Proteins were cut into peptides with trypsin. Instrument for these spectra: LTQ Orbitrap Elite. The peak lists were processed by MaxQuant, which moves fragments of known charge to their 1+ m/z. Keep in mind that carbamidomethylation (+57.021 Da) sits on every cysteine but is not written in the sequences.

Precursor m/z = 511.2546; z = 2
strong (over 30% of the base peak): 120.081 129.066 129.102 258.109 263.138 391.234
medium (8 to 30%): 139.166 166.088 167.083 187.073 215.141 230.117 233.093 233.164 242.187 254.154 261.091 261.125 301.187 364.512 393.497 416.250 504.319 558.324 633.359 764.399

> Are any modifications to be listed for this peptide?
None.

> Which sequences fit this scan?
AGEMELKPF
Est. probability: 99%

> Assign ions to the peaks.
120.081 -> imm(F), 129.066 -> b2, 166.088 -> y1, 187.073 -> internal-GE, 230.117 -> a3, 242.187 -> internal-LK, 258.109 -> b3, 261.091 -> internal-EM, 263.138 -> y2, 391.234 -> y3, 504.319 -> y4, 633.359 -> y5, 764.399 -> y6

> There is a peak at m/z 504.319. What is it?
What appears at m/z 504.319 is y4, namely the last 4 residues (LKPF), charge 1+.

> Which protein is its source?
DNA topoisomerase 2-alpha (TOP2A, P11388), residues 201 to 209.

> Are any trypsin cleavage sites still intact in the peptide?
There are none.

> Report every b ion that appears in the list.
b2 and b3.